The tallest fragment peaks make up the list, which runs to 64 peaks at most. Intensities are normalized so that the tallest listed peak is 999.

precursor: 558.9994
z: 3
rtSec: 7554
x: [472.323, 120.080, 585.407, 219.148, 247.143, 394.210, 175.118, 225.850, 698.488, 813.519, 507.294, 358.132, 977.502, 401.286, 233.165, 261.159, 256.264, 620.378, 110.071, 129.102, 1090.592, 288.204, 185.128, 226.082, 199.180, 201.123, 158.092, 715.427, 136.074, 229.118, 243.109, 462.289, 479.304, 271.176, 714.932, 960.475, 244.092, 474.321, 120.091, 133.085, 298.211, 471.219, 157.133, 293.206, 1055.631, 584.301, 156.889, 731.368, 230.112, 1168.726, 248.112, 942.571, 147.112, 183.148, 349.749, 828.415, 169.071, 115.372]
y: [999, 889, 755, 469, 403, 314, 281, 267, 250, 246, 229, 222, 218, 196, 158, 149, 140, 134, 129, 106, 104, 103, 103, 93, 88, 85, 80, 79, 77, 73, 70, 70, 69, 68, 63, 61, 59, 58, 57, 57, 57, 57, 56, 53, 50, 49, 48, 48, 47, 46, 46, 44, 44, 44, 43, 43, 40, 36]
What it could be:
  FVFLINQDLIALIR, 99%
Mods: none; Intensity explained: 82%; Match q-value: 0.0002; Observed mass: 1673.976 Da; Order not shown by the fragments: F1-V2, N6-Q7
Peak identities: 120.080 imm. F; 157.133 int(IA-CO); 158.092 y1-NH3; 175.118 y1; 185.128 int(IA); 201.123 int(DL-CO); 219.148 a2; 229.118 int(DL); 233.165 int(FL-CO); 243.109 int(NQ); 244.092 int(QD); 247.143 b2; 261.159 int(FL); 271.176 y2-NH3; 288.204 y2; 293.206 y5++; 298.211 int(LIA); 349.749 y6++; 358.132 int(NQD); 394.210 b3; 401.286 y3; 462.289 y8-H2O++; 471.219 int(INQD); 472.323 y4; 479.304 a4; 507.294 b4; 585.407 y5; 620.378 b5; 698.488 y6; 714.932 y12++; 715.427 y12++ iso1; 813.519 y7; 960.475 b8-NH3; 977.502 b8; 1055.631 y9; 1090.592 b9

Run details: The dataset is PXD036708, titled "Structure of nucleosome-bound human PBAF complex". The sample was taken from Homo sapiens. Sample details: strain: Expi293F; material: purified recombinant PBAF complex bound to acetylated nucleosome; treatment: DSS cross-linking with ADP-BeF3. The digest was prepared with trypsin. Setup: Q Exactive, HCD.